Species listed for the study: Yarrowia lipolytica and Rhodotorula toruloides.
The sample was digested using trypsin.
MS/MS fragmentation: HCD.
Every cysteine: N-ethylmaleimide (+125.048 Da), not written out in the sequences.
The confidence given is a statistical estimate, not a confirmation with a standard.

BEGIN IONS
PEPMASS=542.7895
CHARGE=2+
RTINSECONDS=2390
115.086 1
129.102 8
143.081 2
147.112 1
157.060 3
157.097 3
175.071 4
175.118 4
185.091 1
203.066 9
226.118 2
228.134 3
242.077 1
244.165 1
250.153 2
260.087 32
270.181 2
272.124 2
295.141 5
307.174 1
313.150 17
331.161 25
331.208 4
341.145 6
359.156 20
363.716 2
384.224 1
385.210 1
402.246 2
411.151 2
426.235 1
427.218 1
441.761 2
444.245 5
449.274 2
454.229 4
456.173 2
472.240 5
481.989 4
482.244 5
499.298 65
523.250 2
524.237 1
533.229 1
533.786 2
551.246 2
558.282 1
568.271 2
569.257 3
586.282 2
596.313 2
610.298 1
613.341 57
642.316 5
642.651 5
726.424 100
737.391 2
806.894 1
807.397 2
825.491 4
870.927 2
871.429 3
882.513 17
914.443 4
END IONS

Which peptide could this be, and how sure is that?
* SDGVLNPAGVR (confident)

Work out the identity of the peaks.
ion	m/z
internal GV-CO	129.102
internal GV	157.097
a2	175.071
y1	175.118
b2	203.066
internal PAG	226.118
internal LN	228.134
b3-H2O	242.077
y5++	250.153
b3	260.087
internal GVL	270.181
internal DGV	272.124
y6++	307.174
a4	331.161
y3	331.208
b4-H2O	341.145
b4	359.156
y7++	363.716
internal GVLN	384.224
internal DGVL	385.210
y4	402.246
y9++	441.761
a5	444.245
b5-H2O	454.229
b5	472.240
y5	499.298
parent-H2O++	533.786
b6-H2O	568.271
b6-NH3	569.257
b6	586.282
y6-NH3	596.313
y6	613.341
y7	726.424
y8	825.491
y9	882.513

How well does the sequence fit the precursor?
The deviation from the calculated m/z of 542.7909 is -2.6 ppm.

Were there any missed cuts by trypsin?
None.

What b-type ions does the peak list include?
b2, b3, b4, b5 and b6.